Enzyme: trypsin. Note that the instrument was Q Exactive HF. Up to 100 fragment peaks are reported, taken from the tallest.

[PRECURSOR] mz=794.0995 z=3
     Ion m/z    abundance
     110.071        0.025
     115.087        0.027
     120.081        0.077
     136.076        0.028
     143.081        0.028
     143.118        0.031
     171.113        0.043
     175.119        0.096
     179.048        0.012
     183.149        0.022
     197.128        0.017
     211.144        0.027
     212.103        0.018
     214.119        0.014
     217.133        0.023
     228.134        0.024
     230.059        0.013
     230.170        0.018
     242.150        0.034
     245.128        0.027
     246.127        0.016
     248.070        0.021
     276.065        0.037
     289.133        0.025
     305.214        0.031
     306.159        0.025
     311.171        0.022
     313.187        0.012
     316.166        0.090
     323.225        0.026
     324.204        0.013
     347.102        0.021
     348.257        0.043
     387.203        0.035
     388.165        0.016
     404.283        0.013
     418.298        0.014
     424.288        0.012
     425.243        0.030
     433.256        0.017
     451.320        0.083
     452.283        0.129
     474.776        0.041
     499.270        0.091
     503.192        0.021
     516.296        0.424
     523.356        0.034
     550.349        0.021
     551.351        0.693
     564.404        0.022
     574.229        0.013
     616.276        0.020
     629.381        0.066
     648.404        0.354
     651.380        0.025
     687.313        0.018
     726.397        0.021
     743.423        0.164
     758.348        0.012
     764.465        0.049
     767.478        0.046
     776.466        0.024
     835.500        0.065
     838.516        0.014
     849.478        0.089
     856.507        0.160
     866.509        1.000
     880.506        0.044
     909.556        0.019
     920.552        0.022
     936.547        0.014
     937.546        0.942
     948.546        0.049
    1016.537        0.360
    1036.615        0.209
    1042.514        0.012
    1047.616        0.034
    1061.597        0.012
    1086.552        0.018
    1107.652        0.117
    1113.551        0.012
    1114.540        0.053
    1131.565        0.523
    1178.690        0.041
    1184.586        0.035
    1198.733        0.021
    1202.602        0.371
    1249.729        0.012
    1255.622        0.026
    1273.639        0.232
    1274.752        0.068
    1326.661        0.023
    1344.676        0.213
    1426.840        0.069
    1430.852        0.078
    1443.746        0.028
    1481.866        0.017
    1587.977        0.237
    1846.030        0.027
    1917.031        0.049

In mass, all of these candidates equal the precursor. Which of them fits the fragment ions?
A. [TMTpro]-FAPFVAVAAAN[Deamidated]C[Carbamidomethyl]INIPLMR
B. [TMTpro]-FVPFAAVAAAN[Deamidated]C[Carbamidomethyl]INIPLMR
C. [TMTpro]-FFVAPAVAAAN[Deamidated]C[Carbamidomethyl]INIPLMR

B
Totals of matched b and y ions: 19 for A, 21 for B and 19 for C.

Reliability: confident
Peak identities: 866.509 is b5; 937.546 is b6; 551.351 is b2; 1131.565 is y9; 516.296 is y4; 1202.602 is y10; 1016.537 is y8; 648.404 is b3; 1273.639 is y11; 1344.676 is y12; 1036.615 is b7; 743.423 is y6; 856.507 is y7; 452.283 is b1; 1107.652 is b8; 175.119 is y1; 499.270 is y4-17; 316.166 is internal-PFA; 120.081 is imm(F); 629.381 is y5; 1114.540 is y9-17; 171.113 is internal-AV; 1178.690 is b9; 276.065 is internal-N[Deamidated]C[Carbamidomethyl]; 387.203 is internal-PFAA; 242.150 is internal-AAV; 523.356 is a2; 143.118 is internal-AV-28; 305.214 is whole tag; 143.081 is internal-AA; 1443.746 is y13; 245.128 is internal-PF; 211.144 is internal-IP; 115.087 is internal-AA-28; 306.159 is y2; 289.133 is y2-17; 228.134 is internal-IN; 217.133 is internal-PF-28; 183.149 is internal-IP-28; 726.397 is y6-17; 248.070 is internal-N[Deamidated]C[Carbamidomethyl]-28; 347.102 is internal-AN[Deamidated]C[Carbamidomethyl]; 503.192 is internal-N[Deamidated]C[Carbamidomethyl]IN; 909.556 is a6; 197.128 is internal-VP; 388.165 is internal-C[Carbamidomethyl]IN; 214.119 is internal-AAA; 838.516 is a5; 1249.729 is b10; 313.187 is internal-AAVA; 424.288 is a1